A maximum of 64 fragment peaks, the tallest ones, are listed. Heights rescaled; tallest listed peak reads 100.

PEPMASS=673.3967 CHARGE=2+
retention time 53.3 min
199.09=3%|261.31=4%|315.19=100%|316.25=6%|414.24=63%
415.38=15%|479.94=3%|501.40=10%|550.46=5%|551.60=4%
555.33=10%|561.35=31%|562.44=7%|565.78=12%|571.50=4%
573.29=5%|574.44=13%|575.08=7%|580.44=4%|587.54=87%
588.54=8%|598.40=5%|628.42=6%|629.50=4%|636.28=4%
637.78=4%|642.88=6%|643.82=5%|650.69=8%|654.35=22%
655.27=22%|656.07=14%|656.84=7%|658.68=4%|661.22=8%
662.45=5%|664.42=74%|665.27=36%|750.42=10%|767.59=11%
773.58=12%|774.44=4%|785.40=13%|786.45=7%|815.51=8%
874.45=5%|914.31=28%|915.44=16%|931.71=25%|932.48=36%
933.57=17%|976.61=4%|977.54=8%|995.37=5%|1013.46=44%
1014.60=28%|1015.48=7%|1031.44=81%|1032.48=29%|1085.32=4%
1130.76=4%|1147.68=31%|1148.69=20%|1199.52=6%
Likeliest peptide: VVSEGTVLFVPAK
How sure: probable, 90%
Mods: none
Formula: C63H104N14O18
Matched intensity: 64%
Bonds covered: 8 of 12
From protein: Beta-mannosidase B (SAMN02745229_03209, A0A1M6BTM0)
Protein positions: 735-747
Order not shown by the fragments: S3-E4, V7-L8, P11-A12
Fragment matches: 199.09 -> b2, 315.19 -> y3, 414.24 -> y4, 415.38 -> y4 isotope, 555.33 -> b6-H2O, 561.35 -> y5, 562.44 -> y5 isotope, 573.29 -> b6, 574.44 -> y11^2+, 654.35 -> b7-H2O, 664.42 -> precursor-H2O^2+, 773.58 -> y7, 774.44 -> y7 isotope, 785.40 -> b8, 786.45 -> b8 isotope, 874.45 -> y8, 931.71 -> y9, 932.48 -> b9, 933.57 -> b9 isotope, 1013.46 -> b10-H2O, 1014.60 -> b10-H2O isotope, 1031.44 -> b10, 1032.48 -> b10 isotope, 1147.68 -> y11, 1148.69 -> y11 isotope, 1199.52 -> b12

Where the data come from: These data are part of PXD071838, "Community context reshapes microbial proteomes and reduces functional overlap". Digestion enzyme: trypsin. Fragmentation | CID. Low-resolution MS/MS; allow 0.5 m/z on fragment masses.